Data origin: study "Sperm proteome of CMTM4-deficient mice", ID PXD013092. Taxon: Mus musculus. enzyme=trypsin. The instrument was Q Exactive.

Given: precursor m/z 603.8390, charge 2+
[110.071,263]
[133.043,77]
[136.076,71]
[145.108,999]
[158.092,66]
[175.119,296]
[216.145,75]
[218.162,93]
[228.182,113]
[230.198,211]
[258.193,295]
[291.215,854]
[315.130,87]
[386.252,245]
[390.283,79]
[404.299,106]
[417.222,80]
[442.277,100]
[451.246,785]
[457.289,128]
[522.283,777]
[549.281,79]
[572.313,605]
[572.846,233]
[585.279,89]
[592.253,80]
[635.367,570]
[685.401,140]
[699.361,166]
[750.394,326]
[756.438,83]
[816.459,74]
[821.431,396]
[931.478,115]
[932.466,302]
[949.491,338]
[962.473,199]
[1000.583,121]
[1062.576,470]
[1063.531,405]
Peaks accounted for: y(1) +K(itraq4) = 291.215, y(2) +C(cam) = 451.246, y(3) +A = 522.283, y(4) +I = 635.367, y(5) +D = 750.394, y(6) +A = 821.431, y(7) +Q = 949.491, b(1) +(itraq4)-I = 258.193, b(2) +Q = 386.252, b(3) +A = 457.289, b(4) +D = 572.313, b(5) +I = 685.401, b(6) +A = 756.438, y(7)-H2O = 931.478, y(7)-NH3 = 932.466, a(1) = 230.198, int. QAD = 315.130, C(cam) immonium = 133.043, cleaved tag = 145.108
Candidate sequences:
1. (itraq4)-IQADIAC(cam)K(itraq4) (confidence 0.99)
Molecular formula: C46[13C]6H91N13[15N]2O15S
Precursor mass error: -3.9 ppm
Intensity explained: 69%
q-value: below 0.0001
Protein match: Tektin-2 (Tekt2, Q922G7)
Location: 373-380
Observed mass: 1205.663 Da
Residues the ladder does not order: none